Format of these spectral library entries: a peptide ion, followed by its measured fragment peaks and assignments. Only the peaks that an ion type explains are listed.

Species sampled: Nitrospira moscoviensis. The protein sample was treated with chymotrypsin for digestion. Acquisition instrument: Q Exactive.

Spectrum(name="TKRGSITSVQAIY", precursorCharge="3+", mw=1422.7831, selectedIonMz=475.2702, mz=[182.082, 136.076, 101.072, 465.774, 529.803, 930.538, 416.240, 456.767, 813.459, 565.321, 831.470, 407.235, 295.166, 726.427, 643.394, 520.802, 744.440, 372.722, 1101.636, 1129.637], intensity=[100, 85, 31, 16, 16, 13, 13, 11, 9, 8, 8, 7, 7, 5, 5, 5, 5, 5, 4, 4], annotation=["y1+", "imm Y", "imm Q", "b9++", "b10++", "b9+", "b8++", "b9-H2O++", "b8-H2O+", "b11++", "b8+", "b8-H2O++", "y2+", "b7-H2O+", "b6+", "b10-H2O++", "b7+", "b7++", "a11+", "b11+"])
Match confidence: firm